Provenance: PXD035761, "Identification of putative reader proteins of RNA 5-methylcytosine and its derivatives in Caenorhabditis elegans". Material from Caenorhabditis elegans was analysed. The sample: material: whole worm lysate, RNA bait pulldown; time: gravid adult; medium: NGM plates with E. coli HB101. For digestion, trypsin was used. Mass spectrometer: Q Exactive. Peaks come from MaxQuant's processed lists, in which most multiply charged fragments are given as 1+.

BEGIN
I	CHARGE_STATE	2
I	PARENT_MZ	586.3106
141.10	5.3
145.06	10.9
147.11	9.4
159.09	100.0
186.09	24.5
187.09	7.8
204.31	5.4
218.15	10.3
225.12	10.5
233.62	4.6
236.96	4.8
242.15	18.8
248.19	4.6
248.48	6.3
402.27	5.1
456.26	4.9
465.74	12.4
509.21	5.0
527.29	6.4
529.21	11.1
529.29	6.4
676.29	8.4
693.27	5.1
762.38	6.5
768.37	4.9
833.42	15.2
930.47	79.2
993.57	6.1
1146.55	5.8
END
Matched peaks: y1 +K at 147.11 | y2 +A at 218.15 | y4 +AI at 402.27 | y7 +MND at 762.38 | y8 +A at 833.42 | y9 +P at 930.47 | y9 2+ at 465.74 | b2 +LQ at 242.15 | b2-NH3 at 225.12 | internal PAMND at 529.21
Suggested sequence: LQPAMNDAIAK
Assignment confidence: 99%
Modifications: none; Elemental formula: C50H86N14O16S; Theoretical neutral mass: 1170.6067 Da; Precursor mass error: -0.0 ppm; Backbone bonds with an ion: 6 of 10; Source protein: LEDGF domain-containing protein (CELE_R09E10.1, Q21876); Location: 180-190